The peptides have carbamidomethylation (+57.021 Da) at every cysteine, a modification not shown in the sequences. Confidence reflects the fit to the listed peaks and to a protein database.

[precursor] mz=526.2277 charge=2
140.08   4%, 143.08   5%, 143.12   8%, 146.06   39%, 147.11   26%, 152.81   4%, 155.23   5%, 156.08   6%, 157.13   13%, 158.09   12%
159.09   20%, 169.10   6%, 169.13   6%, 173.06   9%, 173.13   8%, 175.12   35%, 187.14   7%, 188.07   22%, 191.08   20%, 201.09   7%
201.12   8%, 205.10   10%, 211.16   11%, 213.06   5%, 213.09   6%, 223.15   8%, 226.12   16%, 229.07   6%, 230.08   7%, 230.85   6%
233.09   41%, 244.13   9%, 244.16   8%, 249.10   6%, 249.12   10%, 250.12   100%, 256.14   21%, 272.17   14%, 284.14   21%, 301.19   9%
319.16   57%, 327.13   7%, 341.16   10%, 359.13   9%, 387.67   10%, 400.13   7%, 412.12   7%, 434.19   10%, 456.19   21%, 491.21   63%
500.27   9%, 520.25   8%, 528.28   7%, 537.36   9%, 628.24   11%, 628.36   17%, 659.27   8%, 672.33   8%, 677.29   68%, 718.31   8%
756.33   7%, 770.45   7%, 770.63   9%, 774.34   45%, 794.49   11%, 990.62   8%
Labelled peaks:
- y1, 147.11
- Imm-W, 159.09
- int GD, 173.06
- int GDG, 230.08
- y2-H2O, 244.13
- a2, 250.12
- int PW-CO, 256.14
- int PW, 284.14
- y3, 319.16
- int PWG, 341.16
- int WGD, 359.13
- y7++, 387.67
- y4, 434.19
- int PWGD, 456.19
- y5, 491.21
- int PWGDGD, 628.24
- y6, 677.29
- y7-H2O, 756.33
- y7, 774.34
Candidate: NYPWGDGDK (99%)
Modifications: none
Chemical formula: C47H62N12O16
Mass error: +0.2 ppm
Intensity explained: 51%
Bond coverage: 6 of 8
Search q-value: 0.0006
Source protein: Cytochrome c oxidase subunit 13, mitochondrial (MMYC01_200829, A0A175WGA4)
Protein's organism: Madurella mycetomatis
Neutral mass: 1050.441 Da
Order taken from the database: N1-Y2, G7-D8

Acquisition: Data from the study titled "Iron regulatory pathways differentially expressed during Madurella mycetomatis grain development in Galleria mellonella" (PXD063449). The sample material stems from Madurella mycetomatis. The sample: strain: MM55; material: mycelia; treatment: iron limitation; time: 7 days; medium: iron-deplete yeast nitrogen base with glucose and glutamine, pH 6.5; extract: SDS lysate, FASP tryptic digest. Proteins were cut into peptides with trypsin. Precursors were fragmented using HCD; instrument: Q Exactive.